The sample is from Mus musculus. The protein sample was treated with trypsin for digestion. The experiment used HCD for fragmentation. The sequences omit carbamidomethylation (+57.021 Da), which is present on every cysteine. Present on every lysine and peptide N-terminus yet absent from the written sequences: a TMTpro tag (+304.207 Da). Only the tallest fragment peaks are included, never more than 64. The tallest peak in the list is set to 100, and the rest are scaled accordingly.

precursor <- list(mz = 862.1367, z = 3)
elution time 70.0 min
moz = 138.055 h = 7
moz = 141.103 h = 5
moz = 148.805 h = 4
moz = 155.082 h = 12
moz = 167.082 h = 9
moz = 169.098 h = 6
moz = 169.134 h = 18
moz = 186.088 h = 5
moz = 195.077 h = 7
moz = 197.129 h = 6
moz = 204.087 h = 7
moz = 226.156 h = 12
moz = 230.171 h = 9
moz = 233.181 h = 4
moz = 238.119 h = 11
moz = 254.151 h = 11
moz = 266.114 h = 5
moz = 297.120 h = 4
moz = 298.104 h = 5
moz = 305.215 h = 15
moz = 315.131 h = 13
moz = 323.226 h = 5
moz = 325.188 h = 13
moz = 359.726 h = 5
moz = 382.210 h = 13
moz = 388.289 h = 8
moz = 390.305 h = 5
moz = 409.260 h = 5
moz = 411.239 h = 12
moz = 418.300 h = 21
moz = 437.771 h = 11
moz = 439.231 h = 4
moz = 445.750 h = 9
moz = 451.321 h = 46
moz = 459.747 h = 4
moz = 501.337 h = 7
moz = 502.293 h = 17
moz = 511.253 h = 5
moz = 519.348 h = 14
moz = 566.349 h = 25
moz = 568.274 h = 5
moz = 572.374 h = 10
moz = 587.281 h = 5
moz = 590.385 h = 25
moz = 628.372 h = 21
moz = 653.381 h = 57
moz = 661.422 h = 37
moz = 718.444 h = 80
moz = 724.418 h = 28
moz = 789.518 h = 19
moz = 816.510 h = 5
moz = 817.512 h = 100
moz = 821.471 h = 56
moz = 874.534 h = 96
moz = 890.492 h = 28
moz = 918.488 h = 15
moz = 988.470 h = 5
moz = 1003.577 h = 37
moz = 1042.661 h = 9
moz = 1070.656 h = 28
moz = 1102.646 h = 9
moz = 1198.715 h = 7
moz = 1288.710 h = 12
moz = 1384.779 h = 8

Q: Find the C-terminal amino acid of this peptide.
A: Lysine, written K.

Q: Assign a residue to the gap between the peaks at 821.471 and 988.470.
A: They sit 166.999 apart, and that matches serine (S) with phosphorylation (residue mass 166.998).

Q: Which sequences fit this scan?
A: LTAAGVGPVQGEVLS(+79.97)PASDK (99%)

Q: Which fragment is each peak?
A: 141.103 (internal PA-CO); 155.082 (internal GP); 169.098 (internal PA); 169.134 (internal PV-CO); 186.088 (internal QG); 197.129 (internal PV); 254.151 (internal VGP); 297.120 (internal QGE-H2O); 305.215 (cleaved tag); 315.131 (internal QGE); 325.188 (internal PVQ); 382.210 (internal GPVQ); 390.305 (a1); 411.239 (y5²⁺); 418.300 (b1); 445.750 (y6-H3PO4²⁺); 451.321 (y1); 501.337 (b2-H2O); 502.293 (y7-H3PO4²⁺); 511.253 (internal PVQGE); 519.348 (b2); 566.349 (y2); 572.374 (b3-H2O); 590.385 (b3); 653.381 (y3); 661.422 (b4); 718.444 (b5); 724.418 (y4); 789.518 (a6); 817.512 (b6); 821.471 (y5); 874.534 (b7); 890.492 (y6-H3PO4); 988.470 (y6); 1003.577 (y7-H3PO4); 1042.661 (a9); 1070.656 (b9); 1102.646 (y8-H3PO4); 1198.715 (b10); 1288.710 (y10-H3PO4); 1384.779 (b12)

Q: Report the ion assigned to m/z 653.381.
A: Ion y3 is the peak at m/z 653.381: the last 3 residues (SDK), charge 1+.

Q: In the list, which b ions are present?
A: b1, b2, b3, b4, b5, b6, b7, b9, b10 and b12.

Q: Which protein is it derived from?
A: Erythrocyte membrane protein band 4.1 like 1 (Epb41l1, E9PV14), residues 699 to 718.

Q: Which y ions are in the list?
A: y1, y2, y3, y4, y5 and y6.